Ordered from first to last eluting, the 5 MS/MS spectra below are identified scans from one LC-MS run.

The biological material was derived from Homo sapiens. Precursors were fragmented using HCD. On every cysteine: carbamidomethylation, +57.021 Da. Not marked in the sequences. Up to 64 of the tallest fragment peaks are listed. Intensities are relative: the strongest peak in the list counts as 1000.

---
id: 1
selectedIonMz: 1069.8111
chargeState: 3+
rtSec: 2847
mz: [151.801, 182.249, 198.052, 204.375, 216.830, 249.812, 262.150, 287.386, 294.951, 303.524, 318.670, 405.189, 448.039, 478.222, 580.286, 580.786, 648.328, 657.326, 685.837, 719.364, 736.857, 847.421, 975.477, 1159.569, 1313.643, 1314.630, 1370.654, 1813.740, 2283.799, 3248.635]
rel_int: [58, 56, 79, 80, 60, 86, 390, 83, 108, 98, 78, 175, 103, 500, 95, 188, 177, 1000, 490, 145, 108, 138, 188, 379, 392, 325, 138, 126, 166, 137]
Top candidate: TAGSGSDTFMFYNTGAQTGPGPSGAQAAVTDSR
Estimated confidence: fairly high
Assignments: 262.150: y2; 478.222: y4; 648.328: y6; 719.364: y7; 847.421: y8; 975.477: y10; 1159.569: y12; 580.286: y12(2+); 1313.643: y14; 657.326: y14(2+); 1370.654: y15; 685.837: y15(2+)

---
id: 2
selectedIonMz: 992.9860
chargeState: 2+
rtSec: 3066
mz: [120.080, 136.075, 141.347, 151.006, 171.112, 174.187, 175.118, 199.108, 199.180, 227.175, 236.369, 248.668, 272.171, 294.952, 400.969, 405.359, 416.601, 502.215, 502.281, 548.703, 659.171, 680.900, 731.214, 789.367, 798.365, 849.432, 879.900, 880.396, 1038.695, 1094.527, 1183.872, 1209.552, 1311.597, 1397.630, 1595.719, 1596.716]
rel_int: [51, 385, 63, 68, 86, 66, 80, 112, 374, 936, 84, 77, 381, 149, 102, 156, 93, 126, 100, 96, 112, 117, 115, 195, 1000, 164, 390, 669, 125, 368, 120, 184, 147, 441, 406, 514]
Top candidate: ILYPTSTN[+0.9840]SSAAFEMVPR
Estimated confidence: high
Assignments: 175.118: y1; 272.171: y2; 502.281: y4; 849.432: y7; 1094.527: y10; 1209.552: y11; 1397.630: y13; 1595.719: y15; 798.365: y15(2+); 879.900: y16(2+); 227.175: b2; 789.367: y15-18(2+); 1596.716: b15-18; 199.180: a2; 171.112: internal PT-28; 199.108: internal PT; 502.215: internal PTSTN[+0.9840]; 120.080: F immonium; 136.075: Y immonium; 880.396: y16(2+) iso1

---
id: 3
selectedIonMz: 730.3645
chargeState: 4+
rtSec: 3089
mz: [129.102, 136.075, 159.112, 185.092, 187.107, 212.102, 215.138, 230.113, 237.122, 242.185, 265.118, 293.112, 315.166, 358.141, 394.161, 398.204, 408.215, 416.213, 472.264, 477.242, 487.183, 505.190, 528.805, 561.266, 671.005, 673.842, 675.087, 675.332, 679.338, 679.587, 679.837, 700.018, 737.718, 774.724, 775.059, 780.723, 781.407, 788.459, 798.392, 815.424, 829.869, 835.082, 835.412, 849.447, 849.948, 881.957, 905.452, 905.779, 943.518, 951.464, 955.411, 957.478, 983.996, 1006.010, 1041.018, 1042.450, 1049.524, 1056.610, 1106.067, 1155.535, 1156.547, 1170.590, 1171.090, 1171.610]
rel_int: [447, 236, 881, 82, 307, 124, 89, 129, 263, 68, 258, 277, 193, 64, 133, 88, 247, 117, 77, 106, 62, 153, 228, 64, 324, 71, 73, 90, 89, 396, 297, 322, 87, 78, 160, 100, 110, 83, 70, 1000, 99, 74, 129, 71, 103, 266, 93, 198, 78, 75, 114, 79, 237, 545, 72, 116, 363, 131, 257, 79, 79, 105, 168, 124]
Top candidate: SVQTYELSPSEHFELDLKPLQENSK
Estimated confidence: high
Assignments: 815.424: y7; 408.215: y7(2+); 943.518: y8; 472.264: y8(2+); 1056.610: y9; 528.805: y9(2+); 849.447: y14(2+); 957.478: y16(2+); 1006.010: y17(2+); 671.005: y17(3+); 1049.524: y18(2+); 700.018: y18(3+); 1106.067: y19(2+); 737.718: y19(3+); 1170.590: y20(2+); 780.723: y20(3+); 835.082: y21(3+); 187.107: b2; 315.166: b3; 416.213: b4; 129.102: y1-18; 230.113: y4-18(2+); 798.392: y7-17; 905.452: y15-17(2+); 1041.018: y18-17(2+); 398.204: b4-18; 561.266: b5-18; 159.112: a2; 185.092: internal SP; 237.122: internal TY-28; 242.185: internal LK; 265.118: internal TY; 293.112: internal YE; 394.161: internal TYE; 136.075: Y immonium; 835.412: y21(3+) iso1; 849.948: y14(2+) iso1; 1171.090: y20(2+) iso1

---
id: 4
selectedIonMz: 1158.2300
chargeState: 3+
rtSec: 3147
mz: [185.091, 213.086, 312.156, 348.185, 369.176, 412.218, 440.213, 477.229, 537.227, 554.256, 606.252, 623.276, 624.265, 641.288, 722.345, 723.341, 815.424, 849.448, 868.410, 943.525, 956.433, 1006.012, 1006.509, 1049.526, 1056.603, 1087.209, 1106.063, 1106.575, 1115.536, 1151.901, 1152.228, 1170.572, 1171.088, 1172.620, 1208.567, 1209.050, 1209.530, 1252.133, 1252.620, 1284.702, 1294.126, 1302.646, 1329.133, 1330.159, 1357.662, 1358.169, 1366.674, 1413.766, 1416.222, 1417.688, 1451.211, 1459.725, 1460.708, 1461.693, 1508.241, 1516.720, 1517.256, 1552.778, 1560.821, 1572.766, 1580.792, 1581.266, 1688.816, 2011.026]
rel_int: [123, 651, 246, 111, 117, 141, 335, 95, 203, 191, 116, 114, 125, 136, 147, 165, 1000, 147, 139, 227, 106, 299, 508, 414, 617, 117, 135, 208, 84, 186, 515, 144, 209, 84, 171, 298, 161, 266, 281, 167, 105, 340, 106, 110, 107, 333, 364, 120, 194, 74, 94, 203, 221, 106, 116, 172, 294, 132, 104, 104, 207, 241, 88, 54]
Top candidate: PDVGANSVQTYELSPSEHFELDLKPLQENSK selected as M+1
Estimated confidence: fairly high
Assignments: 348.185: y3; 477.229: y4; 815.424: y7; 943.525: y8; 1056.603: y9; 1284.702: y11; 1413.766: y12; 1560.821: y13; 849.448: y14(2+); 2011.026: y17; 1006.012: y17(2+); 1049.526: y18(2+); 1106.063: y19(2+); 1170.572: y20(2+); 1252.133: y21(2+); 1302.646: y22(2+); 1366.674: y23(2+); 1416.222: y24(2+); 1459.725: y25(2+); 1516.720: y26(2+); 1580.792: y28(2+); 1087.209: y29(3+); 213.086: b2; 312.156: b3; 369.176: b4; 440.213: b5; 554.256: b6; 641.288: b7; 868.410: b9; 1461.693: b14; 956.433: b18(2+); 1208.567: b22(2+); 1329.133: b24(2+); 1294.126: y22-17(2+); 1357.662: y23-18(2+); 1358.169: y23-17(2+); 1451.211: y25-17(2+); 1508.241: y26-17(2+); 537.227: b6-17; 623.276: b7-18; 624.265: b7-17; 722.345: b8-18; 723.341: b8-17; 185.091: a2; 412.218: a5; 1151.901: parent-18(3+); 1152.228: parent-17(3+); 1006.509: y17(2+) iso1

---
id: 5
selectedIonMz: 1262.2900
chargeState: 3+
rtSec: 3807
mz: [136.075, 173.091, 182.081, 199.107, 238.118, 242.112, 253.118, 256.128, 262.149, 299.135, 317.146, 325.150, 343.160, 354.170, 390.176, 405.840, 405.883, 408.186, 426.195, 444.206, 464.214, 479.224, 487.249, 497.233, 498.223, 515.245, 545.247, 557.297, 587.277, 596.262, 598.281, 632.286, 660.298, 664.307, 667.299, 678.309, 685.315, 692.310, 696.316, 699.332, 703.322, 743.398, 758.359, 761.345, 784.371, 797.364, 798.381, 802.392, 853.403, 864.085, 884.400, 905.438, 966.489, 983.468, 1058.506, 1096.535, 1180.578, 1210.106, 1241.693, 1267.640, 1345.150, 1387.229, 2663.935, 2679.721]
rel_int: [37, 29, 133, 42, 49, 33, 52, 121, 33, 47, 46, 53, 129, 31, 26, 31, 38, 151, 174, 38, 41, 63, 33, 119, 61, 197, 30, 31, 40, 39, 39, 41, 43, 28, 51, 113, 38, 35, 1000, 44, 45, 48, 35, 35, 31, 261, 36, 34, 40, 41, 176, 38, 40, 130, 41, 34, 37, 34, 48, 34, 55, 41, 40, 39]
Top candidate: GPSSYLSNVDVYLDGHLITTVQGDGVIVSTPTGSTAY selected as M+1
Estimated confidence: fairly high
Assignments: 182.081: y1; 253.118: y2; 354.170: y3; 498.223: y5; 696.316: y7; 797.364: y8; 884.400: y9; 983.468: y10; 1096.535: y11; 242.112: b3; 905.438: b9; 1180.578: b22(2+); 678.309: y7-18; 587.277: b6-18; 1058.506: b20-17(2+); 173.091: internal TA; 199.107: internal TP; 238.118: internal PTG-18; 256.128: internal PTG; 317.146: internal GSTA; 343.160: internal PTGS; 444.206: internal PTGST; 515.245: internal PTGSTA; 136.075: Y immonium